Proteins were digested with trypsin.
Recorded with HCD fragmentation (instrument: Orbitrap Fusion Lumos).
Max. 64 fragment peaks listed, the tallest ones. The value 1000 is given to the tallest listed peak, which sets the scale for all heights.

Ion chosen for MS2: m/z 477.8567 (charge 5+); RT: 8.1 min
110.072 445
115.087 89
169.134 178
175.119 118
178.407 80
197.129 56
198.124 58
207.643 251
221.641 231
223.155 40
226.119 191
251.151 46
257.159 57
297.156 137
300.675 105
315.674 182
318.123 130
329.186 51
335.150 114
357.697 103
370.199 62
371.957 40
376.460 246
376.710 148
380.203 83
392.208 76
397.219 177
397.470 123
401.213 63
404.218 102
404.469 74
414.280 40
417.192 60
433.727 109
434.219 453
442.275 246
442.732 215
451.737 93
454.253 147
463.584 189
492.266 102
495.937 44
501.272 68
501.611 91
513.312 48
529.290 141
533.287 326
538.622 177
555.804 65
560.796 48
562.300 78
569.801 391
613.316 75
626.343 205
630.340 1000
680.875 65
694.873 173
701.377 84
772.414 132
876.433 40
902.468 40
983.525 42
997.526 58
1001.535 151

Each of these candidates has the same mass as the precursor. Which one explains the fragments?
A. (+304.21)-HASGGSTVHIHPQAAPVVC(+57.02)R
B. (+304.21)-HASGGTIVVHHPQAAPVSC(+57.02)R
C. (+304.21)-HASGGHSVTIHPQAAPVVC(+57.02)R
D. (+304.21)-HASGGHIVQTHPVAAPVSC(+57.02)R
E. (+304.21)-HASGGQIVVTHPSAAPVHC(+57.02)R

Selected: A, (+304.21)-HASGGSTVHIHPQAAPVVC(+57.02)R. Number of matched b and y ions: 29 for A, 9 for B, 24 for C, 9 for D and 10 for E.

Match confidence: very high
Peaks accounted for: immonium H (110.072), internal PV-CO (169.134), y1 (175.119), internal PV (197.129), internal PQ-CO (198.124), b1++ (221.641), internal HI-CO (223.155), internal PQ (226.119), internal HI (251.151), b2++ (257.159), internal PQA (297.156), b3++ (300.675), y5++ (315.674), y2-NH3 (318.123), b4++ (329.186), y2 (335.150), b5++ (357.697), b9+++ (380.203), b6-H2O++ (392.208), b6++ (401.213), a1 (414.280), y3-NH3 (417.192), y3 (434.219), b1 (442.275), b7-H2O++ (442.732), b7++ (451.737), b11+++ (463.584), b8-H2O++ (492.266), b12+++ (495.937), b8++ (501.272), b2 (513.312), y4 (533.287), b13+++ (538.622), b9-H2O++ (560.796), b14+++ (562.300), b9++ (569.801), y5-NH3 (613.316), b10++ (626.343), y5 (630.340), b11++ (694.873), y6 (701.377), y7 (772.414), b7 (902.468), b8-H2O (983.525), y9 (997.526), b8 (1001.535)